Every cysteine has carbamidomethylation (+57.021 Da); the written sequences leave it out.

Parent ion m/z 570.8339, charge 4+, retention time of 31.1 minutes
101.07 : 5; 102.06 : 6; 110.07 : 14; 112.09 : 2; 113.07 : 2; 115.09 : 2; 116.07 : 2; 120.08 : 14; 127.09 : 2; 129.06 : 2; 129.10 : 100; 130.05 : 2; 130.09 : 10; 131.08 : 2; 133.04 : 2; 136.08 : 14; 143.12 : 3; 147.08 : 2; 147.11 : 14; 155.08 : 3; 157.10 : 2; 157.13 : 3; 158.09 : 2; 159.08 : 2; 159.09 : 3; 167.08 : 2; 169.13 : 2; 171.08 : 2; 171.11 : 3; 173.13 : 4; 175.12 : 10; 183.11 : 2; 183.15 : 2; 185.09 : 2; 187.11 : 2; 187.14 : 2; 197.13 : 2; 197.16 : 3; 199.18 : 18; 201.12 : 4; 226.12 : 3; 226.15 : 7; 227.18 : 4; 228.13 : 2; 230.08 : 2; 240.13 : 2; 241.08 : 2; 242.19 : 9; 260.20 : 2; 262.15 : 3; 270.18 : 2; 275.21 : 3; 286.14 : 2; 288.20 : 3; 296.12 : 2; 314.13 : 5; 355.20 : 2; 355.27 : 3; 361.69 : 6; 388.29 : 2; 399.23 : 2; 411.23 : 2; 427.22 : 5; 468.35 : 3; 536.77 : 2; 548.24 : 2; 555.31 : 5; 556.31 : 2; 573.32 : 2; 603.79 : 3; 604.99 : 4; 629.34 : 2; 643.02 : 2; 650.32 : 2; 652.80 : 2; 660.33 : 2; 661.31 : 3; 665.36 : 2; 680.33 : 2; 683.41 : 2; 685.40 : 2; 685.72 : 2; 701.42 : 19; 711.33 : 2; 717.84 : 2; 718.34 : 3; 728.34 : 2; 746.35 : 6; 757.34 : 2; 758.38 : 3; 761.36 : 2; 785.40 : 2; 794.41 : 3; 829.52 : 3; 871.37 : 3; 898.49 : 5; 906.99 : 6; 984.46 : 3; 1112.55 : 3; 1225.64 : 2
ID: ILKLPKEEDSANLKPSELKK
P(correct): 99%
Competing matches: -
Mods: none | Elemental formula: C102H178N26O32 | Monoisotopic mass: 2279.3100 Da | Precursor mass error: -1.6 ppm | Matched intensity: 50% | Backbone bonds with an ion: 10 of 19 | Taxon: Homo sapiens | Observed mass: 2279.306 Da
Explained peaks:
102.06 → E immonium
129.10 → y1-H2O
130.09 → y1-NH3
147.11 → y1
169.13 → b3-H2O^2
199.18 → a2
227.18 → b2
275.21 → y2
296.12 → internal PSE-H2O
314.13 → internal PSE
355.20 → internal PKE
355.27 → b3
388.29 → y3
427.22 → internal PSEL
468.35 → b4
555.31 → internal PSELK
604.99 → y16^3
665.36 → y12^2
683.41 → y6-H2O
701.42 → y6
785.40 → y14-H2O^2
794.41 → y14^2
829.52 → y7
898.49 → y16-NH3^2
906.99 → y16^2

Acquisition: Sample organism: Homo sapiens. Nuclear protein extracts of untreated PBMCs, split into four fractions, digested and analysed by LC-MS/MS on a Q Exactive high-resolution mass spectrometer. Sample details: material: peripheral blood mononuclear cells; treatment: untreated control; extract: nuclear proteins; method: Q Exactive LC-MS/MS. Cleavage enzyme: trypsin. Fragmentation = HCD.